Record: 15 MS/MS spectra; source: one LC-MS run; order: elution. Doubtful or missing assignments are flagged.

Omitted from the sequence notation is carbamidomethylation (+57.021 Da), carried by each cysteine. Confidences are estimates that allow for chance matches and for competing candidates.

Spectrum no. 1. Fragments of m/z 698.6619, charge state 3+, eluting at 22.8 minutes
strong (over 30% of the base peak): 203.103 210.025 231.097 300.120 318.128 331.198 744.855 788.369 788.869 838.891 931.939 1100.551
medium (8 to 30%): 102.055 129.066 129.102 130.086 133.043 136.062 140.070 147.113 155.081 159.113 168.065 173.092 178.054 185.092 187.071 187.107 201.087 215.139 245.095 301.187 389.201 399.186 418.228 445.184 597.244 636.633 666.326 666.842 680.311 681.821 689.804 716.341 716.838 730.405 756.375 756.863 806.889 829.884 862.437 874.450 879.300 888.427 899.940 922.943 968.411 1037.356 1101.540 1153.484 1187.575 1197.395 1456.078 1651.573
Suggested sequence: TESVTSGPM(+15.99)SPEGSPSKSPSK as its M+1 isotope
Assignment confidence: 75%
Other candidates: TESVTSGP(+15.99)MSPEGSPSKSPSK as its M+1 isotope, probability 20%
The site of the modification is ambiguous.
Annotation (top candidate):
mz,ion
147.11,y1
331.20,y3
418.23,y4
730.41,y7
874.45,y9
1100.55,y11
1187.58,y12
716.34,y14++
744.86,y15++
788.37,y16++
838.89,y17++
888.43,y18++
931.94,y19++
231.10,b2
318.13,b3
129.10,y1-H2O
130.09,y1-NH3
806.89,y17-CH4SO++
829.88,y17-H2O++
899.94,y19-CH4SO++
922.94,y19-H2O++
300.12,b3-H2O
399.19,b4-H2O
203.10,a2
155.08,internal GP
159.11,internal SV-CO
185.09,internal SP
187.07,internal EG
187.11,internal SV
245.10,internal PM(+15.99)
102.06,imm(E)
716.84,y14++ isotope
788.87,y16++ isotope

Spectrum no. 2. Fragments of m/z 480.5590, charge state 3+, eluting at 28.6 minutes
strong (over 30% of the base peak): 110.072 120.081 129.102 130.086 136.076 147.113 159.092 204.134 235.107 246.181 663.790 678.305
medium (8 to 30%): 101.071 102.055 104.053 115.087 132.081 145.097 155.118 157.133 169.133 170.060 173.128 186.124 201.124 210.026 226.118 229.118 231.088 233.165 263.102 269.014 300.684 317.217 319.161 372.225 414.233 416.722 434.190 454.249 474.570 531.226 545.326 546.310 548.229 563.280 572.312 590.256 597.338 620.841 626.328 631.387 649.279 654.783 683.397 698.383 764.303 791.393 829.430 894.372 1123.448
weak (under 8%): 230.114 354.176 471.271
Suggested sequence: IFRQMDTNN(+0.98)DGK
Assignment confidence: 95%
Other candidates: none in contention
Modifications: deamidation on N9 | Matched intensity: 44% | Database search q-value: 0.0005 | Order not shown by the fragments: R3-M5
Annotation:
mz,ion
147.11,y1
204.13,y2
319.16,y3
434.19,y4
548.23,y5
649.28,y6
764.30,y7
590.26,y10++
663.79,y11++
791.39,b6
129.10,y1-H2O
130.09,y1-NH3
186.12,y2-H2O
654.78,y11-H2O++
233.17,a2
563.28,internal FRQM
101.07,imm(Q)
104.05,imm(M)
120.08,imm(F)

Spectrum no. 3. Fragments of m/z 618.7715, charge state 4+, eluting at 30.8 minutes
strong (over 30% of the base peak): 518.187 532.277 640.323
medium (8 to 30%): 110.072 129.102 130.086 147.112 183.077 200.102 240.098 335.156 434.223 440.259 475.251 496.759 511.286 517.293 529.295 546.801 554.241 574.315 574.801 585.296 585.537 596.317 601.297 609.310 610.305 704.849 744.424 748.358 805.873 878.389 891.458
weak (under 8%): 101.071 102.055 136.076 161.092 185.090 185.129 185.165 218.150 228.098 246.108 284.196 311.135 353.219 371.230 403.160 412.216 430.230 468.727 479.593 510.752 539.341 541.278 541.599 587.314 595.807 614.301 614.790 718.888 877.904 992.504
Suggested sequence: AQSN(+0.98)GSGNGSDSEMDTSSLERGRK as its M+1 isotope
Assignment confidence: 45%
Other candidates: AQSNGSGN(+0.98)GSDSEMDTSSLERGRK as its M+1 isotope, probability 40%
Annotation (top candidate):
mz,ion
147.11,y1
517.29,y9++
574.80,y10++
640.32,y11++
704.85,y12++
748.36,y13++
805.87,y14++
877.90,y16++
200.10,b2
129.10,y1-H2O
130.09,y1-NH3
183.08,b2-NH3
101.07,imm(Q)
102.06,imm(E)

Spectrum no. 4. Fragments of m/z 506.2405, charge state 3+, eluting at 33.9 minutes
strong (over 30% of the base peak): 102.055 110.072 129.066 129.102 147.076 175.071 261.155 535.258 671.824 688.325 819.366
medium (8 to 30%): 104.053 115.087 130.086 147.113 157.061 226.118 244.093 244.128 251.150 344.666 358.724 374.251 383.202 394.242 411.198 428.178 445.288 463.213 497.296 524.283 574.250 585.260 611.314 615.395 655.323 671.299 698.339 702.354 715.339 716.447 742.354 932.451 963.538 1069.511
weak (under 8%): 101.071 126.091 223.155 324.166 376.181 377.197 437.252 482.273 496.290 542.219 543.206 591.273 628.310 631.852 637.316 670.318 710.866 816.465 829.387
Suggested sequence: SSSSVHLMPQSN(+0.98)NK
Assignment confidence: 95%
Other candidates: none in contention
Modifications: deamidation on N12 | Matched intensity: 71% | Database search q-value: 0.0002 | Order not shown by the fragments: S4-V5
Annotation:
mz,ion
147.11,y1
261.16,y2
376.18,y3
463.21,y4
591.27,y5
688.33,y6
344.67,y6++
819.37,y7
932.45,y8
1069.51,y9
535.26,y9++
628.31,y11++
671.82,y12++
715.34,y13++
175.07,b2
585.26,b6
829.39,b8
129.10,y1-H2O
130.09,y1-NH3
244.13,y2-NH3
574.25,y5-NH3
670.32,y6-H2O
671.30,y6-NH3
157.06,b2-H2O
244.09,b3-H2O
147.08,a2
223.16,internal HL-CO
226.12,internal PQ
251.15,internal HL
324.17,internal SVH
411.20,internal SSVH
428.18,internal PQSN(+0.98)
437.25,internal SVHL
542.22,internal PQSN(+0.98)N
101.07,imm(Q)
104.05,imm(M)
110.07,imm(H)

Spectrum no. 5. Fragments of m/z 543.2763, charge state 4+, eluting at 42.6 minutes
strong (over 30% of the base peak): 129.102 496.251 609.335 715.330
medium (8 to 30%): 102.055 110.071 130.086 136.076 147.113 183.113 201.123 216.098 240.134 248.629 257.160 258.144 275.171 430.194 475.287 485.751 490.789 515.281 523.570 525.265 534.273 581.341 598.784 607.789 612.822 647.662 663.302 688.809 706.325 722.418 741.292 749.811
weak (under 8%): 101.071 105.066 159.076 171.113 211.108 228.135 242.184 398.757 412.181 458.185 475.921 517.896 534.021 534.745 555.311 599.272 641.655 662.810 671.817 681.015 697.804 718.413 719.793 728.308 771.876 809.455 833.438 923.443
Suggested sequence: EVERLLSQEDHDKDTVQK as its M+1 isotope
Assignment confidence: 99%
Other candidates: none in contention
Modifications: none | Matched intensity: 70% | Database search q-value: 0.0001 | Order not shown by the fragments: E1-V2, E3-L5, E9-D10, K13-D14, T15-V16
Annotation:
mz,ion
147.11,y1
275.17,y2
475.29,y4
718.41,y6
833.44,y7
485.75,y8++
607.79,y10++
671.82,y11++
715.33,y12++
771.88,y13++
647.66,y16+++
129.10,y1-H2O
130.09,y1-NH3
257.16,y2-H2O
258.14,y2-NH3
534.75,y9-NH3++
598.78,y10-H2O++
599.27,y10-NH3++
662.81,y11-H2O++
663.30,y11-NH3++
706.33,y12-H2O++
211.11,b2-H2O
496.25,b4-H2O
248.63,b4-H2O++
609.34,b5-H2O
722.42,b6-H2O
809.46,b7-H2O
534.27,b9-NH3++
102.06,a1
201.12,a2
216.10,internal SQ
228.14,internal VQ
101.07,imm(Q)
110.07,imm(H)

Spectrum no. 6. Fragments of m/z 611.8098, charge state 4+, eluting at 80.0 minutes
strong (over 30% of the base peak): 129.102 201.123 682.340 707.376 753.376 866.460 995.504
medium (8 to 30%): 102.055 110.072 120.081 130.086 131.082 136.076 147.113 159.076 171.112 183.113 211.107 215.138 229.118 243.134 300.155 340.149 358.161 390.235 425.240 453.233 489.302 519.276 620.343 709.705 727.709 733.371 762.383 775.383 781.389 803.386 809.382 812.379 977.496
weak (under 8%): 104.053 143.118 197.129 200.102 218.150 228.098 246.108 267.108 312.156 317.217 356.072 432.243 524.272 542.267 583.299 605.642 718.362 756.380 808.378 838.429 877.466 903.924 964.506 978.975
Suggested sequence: TGSAGLSGHHRAPSYSGLSMVSGVK as its M+1 isotope
Assignment confidence: 99%
Other candidates: none in contention
Modifications: none | Matched intensity: 39% | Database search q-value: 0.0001 | Order not shown by the fragments: G5-L6, S7-H9, H10-Y15, S22-V24
Annotation:
mz,ion
147.11,y1
390.24,y4
489.30,y5
620.34,y6
707.38,y7
877.47,y9
964.51,y10
838.43,y16++
978.98,y19++
709.71,y21+++
733.37,y22+++
762.38,y23+++
781.39,y24+++
159.08,b2
246.11,b3
812.38,b17++
129.10,y1-H2O
130.09,y1-NH3
228.10,b3-H2O
803.39,b17-H2O++
903.92,b19-NH3++
131.08,a2
104.05,imm(M)
110.07,imm(H)
136.08,imm(Y)

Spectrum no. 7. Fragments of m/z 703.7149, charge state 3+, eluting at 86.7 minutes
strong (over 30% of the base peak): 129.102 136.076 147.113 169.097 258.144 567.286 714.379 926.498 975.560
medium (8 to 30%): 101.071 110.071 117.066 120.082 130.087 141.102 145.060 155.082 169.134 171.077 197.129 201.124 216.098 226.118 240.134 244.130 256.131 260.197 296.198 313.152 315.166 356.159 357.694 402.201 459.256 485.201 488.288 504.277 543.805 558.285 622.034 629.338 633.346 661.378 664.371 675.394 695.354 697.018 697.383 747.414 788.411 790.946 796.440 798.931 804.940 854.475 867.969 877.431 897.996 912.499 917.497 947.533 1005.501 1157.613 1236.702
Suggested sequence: SGAGTELSVRAKPSAPVVSGPAA
Assignment confidence: 90%
Other candidates: none in contention
Modifications: none | Matched intensity: 37% | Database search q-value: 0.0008 | Order not shown by the fragments: S1-G2, G4-L7, S8-K12, P13-A15, P16-V17, P21-A23
Annotation:
mz,ion
258.14,y3
315.17,y4
402.20,y5
697.38,y8
747.41,y16++
947.53,y20++
145.06,b2
216.10,b3
1157.61,b12
804.94,b17++
854.48,b18++
898.00,b19++
926.50,b20++
240.13,y3-H2O
356.16,b5-H2O
485.20,b6-H2O
796.44,b17-NH3++
917.50,b20-H2O++
117.07,a2
226.12,internal GPA
244.13,internal VSG
256.13,internal PSA
296.20,internal PVV
313.15,internal SGPA

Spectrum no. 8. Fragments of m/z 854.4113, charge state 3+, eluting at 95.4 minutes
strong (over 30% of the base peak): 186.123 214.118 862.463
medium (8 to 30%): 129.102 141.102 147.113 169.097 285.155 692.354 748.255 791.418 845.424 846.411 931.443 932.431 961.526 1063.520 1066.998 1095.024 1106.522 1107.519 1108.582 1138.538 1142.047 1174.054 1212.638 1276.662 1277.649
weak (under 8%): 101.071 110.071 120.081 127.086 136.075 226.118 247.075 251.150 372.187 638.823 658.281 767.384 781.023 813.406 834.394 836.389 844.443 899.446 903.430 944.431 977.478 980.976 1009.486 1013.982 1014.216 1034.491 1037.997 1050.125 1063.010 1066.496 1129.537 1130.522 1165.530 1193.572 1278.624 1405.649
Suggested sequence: NVASGGGGVGDGVQEPTTGNWRGM(+15.99)LK as its M+1 isotope
Assignment confidence: 60%
Other candidates: NVASGGGGVGDGVQEP(+15.99)TTGNWRGMLK as its M+1 isotope, probability 20%; NVASGGGGVGDGVQEPTTGNW(+15.99)RGMLK as its M+1 isotope, probability 10%
The site of the modification is ambiguous.
Annotation (top candidate):
mz,ion
147.11,y1
1276.66,y11
638.82,y11++
767.38,y13++
845.42,y15++
931.44,y17++
980.98,y18++
1009.49,y19++
1038.00,y20++
1066.50,y21++
1095.02,y22++
1138.54,y23++
1174.05,y24++
214.12,b2
285.16,b3
372.19,b4
129.10,y1-H2O
1212.64,y11-CH4SO
899.45,y17-CH4SO++
1129.54,y23-H2O++
1165.53,y24-NH3++
186.12,a2
101.07,imm(Q)
1067.00,y21++ isotope

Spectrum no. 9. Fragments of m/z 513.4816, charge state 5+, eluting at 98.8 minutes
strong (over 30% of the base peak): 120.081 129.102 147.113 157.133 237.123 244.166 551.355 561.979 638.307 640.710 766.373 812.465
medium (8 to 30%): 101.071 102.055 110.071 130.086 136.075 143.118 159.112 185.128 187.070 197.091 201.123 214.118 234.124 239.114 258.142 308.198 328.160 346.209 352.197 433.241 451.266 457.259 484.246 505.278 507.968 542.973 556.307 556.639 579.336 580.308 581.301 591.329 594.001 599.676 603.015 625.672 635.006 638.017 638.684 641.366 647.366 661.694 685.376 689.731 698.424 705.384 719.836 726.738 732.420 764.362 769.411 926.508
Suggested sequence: HTLVEADIGIQAERVRGVNASAQK as its M+1 isotope
Assignment confidence: 98%
Other candidates: none in contention
Modifications: none | Matched intensity: 39% | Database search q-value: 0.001 | Order not shown by the fragments: H1-T2, Q11-A20, A22-Q23
Annotation:
mz,ion
147.11,y1
346.21,y3
433.24,y4
505.28,y14+++
542.97,y15+++
561.98,y16+++
599.68,y17+++
638.02,y18+++
661.69,y19+++
239.11,b2
352.20,b3
451.27,b4
580.31,b5
766.37,b7
129.10,y1-H2O
130.09,y1-NH3
258.14,y2-NH3
101.07,imm(Q)
102.06,imm(E)
110.07,imm(H)

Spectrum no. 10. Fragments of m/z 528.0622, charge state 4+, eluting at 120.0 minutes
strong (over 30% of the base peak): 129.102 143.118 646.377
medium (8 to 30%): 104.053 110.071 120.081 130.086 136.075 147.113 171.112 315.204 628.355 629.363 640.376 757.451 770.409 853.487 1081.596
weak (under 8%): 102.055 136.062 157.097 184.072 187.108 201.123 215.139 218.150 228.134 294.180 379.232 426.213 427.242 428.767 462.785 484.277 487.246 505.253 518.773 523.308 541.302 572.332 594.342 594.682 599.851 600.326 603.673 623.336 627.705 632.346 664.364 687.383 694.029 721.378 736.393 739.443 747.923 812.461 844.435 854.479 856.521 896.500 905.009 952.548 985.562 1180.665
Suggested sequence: GIGVARILENVEVKGEKPAK as its M+2 isotope
Assignment confidence: 99%
Other candidates: none in contention
Modifications: none | Matched intensity: 64% | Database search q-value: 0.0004 | Order not shown by the fragments: G1-I2, A5-L8, N10-V11, E16-K17
Annotation:
mz,ion
147.11,y1
218.15,y2
315.20,y3
572.33,y5
629.36,y6
757.45,y7
379.23,y7++
856.52,y8
428.77,y8++
985.56,y9
599.85,y11++
664.36,y12++
594.34,y16+++
646.38,y18+++
171.11,b2
228.13,b3
129.10,y1-H2O
130.09,y1-NH3
201.12,y2-NH3
739.44,y7-H2O
484.28,y9-H2O++
1180.67,y11-H2O
143.12,a2
523.31,parent-NH3++++
157.10,internal GV
102.06,imm(E)
594.68,y16+++ isotope

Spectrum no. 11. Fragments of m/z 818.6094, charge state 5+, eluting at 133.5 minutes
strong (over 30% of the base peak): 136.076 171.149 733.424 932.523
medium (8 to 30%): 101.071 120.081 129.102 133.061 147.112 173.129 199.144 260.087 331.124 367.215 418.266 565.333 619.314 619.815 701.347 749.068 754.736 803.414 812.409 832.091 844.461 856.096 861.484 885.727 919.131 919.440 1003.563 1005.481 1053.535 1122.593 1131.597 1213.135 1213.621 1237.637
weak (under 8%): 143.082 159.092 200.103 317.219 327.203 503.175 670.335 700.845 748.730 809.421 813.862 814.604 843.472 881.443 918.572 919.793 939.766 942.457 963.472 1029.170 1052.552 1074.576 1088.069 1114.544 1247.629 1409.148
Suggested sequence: VVQETVLVEERRVVHASGDASYSAGDSGDAAAQPAFTGIK as its M+1 isotope
Assignment confidence: 35%
Other candidates: none in contention
Annotation:
mz,ion
147.11,y1
317.22,y3
418.27,y4
565.33,y5
733.42,y7
367.22,y7++
861.48,y8
932.52,y9
1003.56,y10
1074.58,y11
199.14,b2
327.20,b3
1052.55,b19++
1088.07,b20++
1131.60,b21++
754.74,b21+++
1213.14,b22++
919.13,b26+++
1005.48,b29+++
1029.17,b30+++
129.10,y1-H2O
843.47,y8-H2O
844.46,y8-NH3
1122.59,b21-H2O++
1247.63,b23-H2O++
171.15,a2
143.08,internal AA
200.10,internal AQ
260.09,internal SGD
331.12,internal ASGD
101.07,imm(Q)
120.08,imm(F)
136.08,imm(Y)

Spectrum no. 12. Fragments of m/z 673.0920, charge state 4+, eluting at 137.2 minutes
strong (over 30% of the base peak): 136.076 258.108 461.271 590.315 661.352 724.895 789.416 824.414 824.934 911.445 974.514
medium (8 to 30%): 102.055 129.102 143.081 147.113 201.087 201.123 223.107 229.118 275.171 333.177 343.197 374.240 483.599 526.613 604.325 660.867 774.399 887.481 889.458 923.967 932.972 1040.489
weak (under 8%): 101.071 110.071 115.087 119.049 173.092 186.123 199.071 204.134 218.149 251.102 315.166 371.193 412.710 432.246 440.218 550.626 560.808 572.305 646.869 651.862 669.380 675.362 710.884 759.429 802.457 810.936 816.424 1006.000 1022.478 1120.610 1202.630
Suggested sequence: IDLEKERHVSIQEAESYAESVGAK as its M+1 isotope
Assignment confidence: 99%
Other candidates: none in contention
Modifications: none | Matched intensity: 82% | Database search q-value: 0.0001 | Order not shown by the fragments: I1-D2, L3-V9
Annotation:
mz,ion
147.11,y1
218.15,y2
275.17,y3
374.24,y4
461.27,y5
590.32,y6
661.35,y7
824.41,y8
412.71,y8++
911.45,y9
1040.49,y10
229.12,b2
1120.61,b9
560.81,b9++
604.33,b10++
660.87,b11++
724.90,b12++
483.60,b12+++
789.42,b13++
526.61,b13+++
824.93,b14++
889.46,b15++
932.97,b16++
129.10,y1-H2O
572.31,y6-H2O
1022.48,y10-H2O
651.86,b11-H2O++
816.42,b14-NH3++
923.97,b16-H2O++
201.12,a2
173.09,internal EA-CO
201.09,internal EA
223.11,internal SY-CO
251.10,internal SY
258.11,internal QE
315.17,internal SVGA
371.19,internal IQE
101.07,imm(Q)
102.06,imm(E)
110.07,imm(H)
136.08,imm(Y)

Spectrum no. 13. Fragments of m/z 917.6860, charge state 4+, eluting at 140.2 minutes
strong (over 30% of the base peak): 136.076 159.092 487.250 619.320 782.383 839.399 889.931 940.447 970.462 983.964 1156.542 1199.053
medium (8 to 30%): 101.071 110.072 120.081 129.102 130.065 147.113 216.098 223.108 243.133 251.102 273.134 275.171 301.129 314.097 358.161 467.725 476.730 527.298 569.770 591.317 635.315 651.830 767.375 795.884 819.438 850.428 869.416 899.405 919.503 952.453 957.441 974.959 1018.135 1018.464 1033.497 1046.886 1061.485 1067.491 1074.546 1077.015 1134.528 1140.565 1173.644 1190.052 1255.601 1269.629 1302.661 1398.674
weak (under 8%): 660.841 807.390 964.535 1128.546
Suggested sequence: RDSFIYSTWLEDSVSTTSGGSSPGPSRSPHPDAGK as its M+2 isotope
Assignment confidence: 99%
Other candidates: none in contention
Modifications: none | Matched intensity: 77% | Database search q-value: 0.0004 | Order not shown by the fragments: R1-I5, G20-S22, P23-H30, P31-D32, A33-G34
Annotation:
mz,ion
147.11,y1
275.17,y3
487.25,y5
1302.66,y13
651.83,y13++
767.38,y16++
795.88,y17++
839.40,y18++
889.93,y19++
940.45,y20++
983.96,y21++
1033.50,y22++
1077.02,y23++
1134.53,y24++
1199.05,y25++
1255.60,y26++
619.32,b5
782.38,b6
869.42,b7
970.46,b8
1156.54,b9
1269.63,b10
635.32,b10++
1398.67,b11
129.10,y1-H2O
974.96,y21-H2O++
1190.05,y25-H2O++
952.45,b8-H2O
476.73,b8-H2O++
569.77,b9-H2O++
1128.55,a9
223.11,internal YS-CO
243.13,internal LE
251.10,internal YS
358.16,internal LED
110.07,imm(H)
120.08,imm(F)
136.08,imm(Y)
159.09,imm(W)

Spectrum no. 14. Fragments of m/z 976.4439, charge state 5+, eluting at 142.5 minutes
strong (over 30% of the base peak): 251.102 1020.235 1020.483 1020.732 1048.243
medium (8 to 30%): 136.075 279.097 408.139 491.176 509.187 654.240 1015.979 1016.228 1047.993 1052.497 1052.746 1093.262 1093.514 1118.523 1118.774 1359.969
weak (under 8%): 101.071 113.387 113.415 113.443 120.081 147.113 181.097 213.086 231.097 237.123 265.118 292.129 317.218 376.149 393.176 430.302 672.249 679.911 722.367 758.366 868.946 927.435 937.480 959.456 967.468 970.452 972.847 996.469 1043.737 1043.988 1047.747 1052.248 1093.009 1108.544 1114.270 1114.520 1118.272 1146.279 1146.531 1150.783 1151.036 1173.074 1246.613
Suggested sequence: DYETYQPFQNSTRNYDESFFEDQVHHRPPASEYTMHLGLK as its M+1 isotope
Assignment confidence: 65%
Other candidates: DYETYQPFQNSTRN(+0.98)YDESFFEDQVHHRPPASEYTMHLGLK, probability 10%; DYETYQPFQN(+0.98)STRNYDESFFEDQVHHRPPASEYTMHLGLK, probability 10%
A deamidated peptide is hard to tell from a heavier isotope of the unmodified one.
Annotation (top candidate):
mz,ion
147.11,y1
317.22,y3
430.30,y4
722.37,y13++
868.95,y15++
937.48,y16++
1108.54,y19++
1173.07,y20++
1246.61,y21++
1359.97,y34+++
279.10,b2
408.14,b3
509.19,b4
672.25,b5
491.18,b4-H2O
654.24,b5-H2O
251.10,a2
972.85,parent-NH3^5
393.18,internal TYQ
101.07,imm(Q)
120.08,imm(F)
136.08,imm(Y)

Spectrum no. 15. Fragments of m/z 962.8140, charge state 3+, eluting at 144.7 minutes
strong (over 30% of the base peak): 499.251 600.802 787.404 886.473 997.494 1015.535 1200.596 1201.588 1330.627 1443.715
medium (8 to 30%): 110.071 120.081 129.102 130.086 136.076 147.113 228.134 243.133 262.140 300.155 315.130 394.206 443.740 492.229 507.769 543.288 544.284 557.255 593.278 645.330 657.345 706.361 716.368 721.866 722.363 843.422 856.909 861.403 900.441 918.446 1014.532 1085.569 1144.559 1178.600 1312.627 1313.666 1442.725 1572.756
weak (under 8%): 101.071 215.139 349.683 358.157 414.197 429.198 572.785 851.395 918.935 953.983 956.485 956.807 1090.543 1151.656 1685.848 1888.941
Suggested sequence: RSNSVTAAVQADLELEGFPGHITTEDK as its M+1 isotope
Assignment confidence: 99%
Other candidates: none in contention
Modifications: none | Matched intensity: 89% | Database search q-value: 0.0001 | Order not shown by the fragments: R1-V5, T24-E25
Annotation:
mz,ion
147.11,y1
262.14,y2
492.23,y4
593.28,y5
706.36,y6
843.42,y7
900.44,y8
997.49,y9
499.25,y9++
1144.56,y10
572.79,y10++
1201.59,y11
1330.63,y12
1443.72,y13
722.36,y13++
1572.76,y14
1685.85,y15
544.28,b5
645.33,b6
716.37,b7
787.40,b8
394.21,b8++
886.47,b9
443.74,b9++
1014.53,b10
507.77,b10++
1085.57,b11
543.29,b11++
1200.60,b12
600.80,b12++
657.35,b13++
1442.73,b14
721.87,b14++
1888.94,b18
1090.54,b21++
129.10,y1-H2O
130.09,y1-NH3
349.68,b7-H2O++
956.49,parent-H2O+++
956.81,parent-NH3+++
215.14,internal IT
228.13,internal VQ
243.13,internal LE
300.16,internal ADL
315.13,internal QAD
414.20,internal VQAD
429.20,internal ADLE
101.07,imm(Q)
110.07,imm(H)
120.08,imm(F)
1015.54,b10 isotope

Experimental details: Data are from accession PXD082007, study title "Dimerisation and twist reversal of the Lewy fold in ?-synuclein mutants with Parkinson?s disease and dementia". Organism(s): Homo sapiens. Experimental condition: material: brain; extract: sarkosyl-insoluble fraction; clinical group: Parkinson's disease; method: label-free LC-MS/MS, Q Exactive Plus. Protein cleavage by trypsin. Ion dissociation was performed by HCD.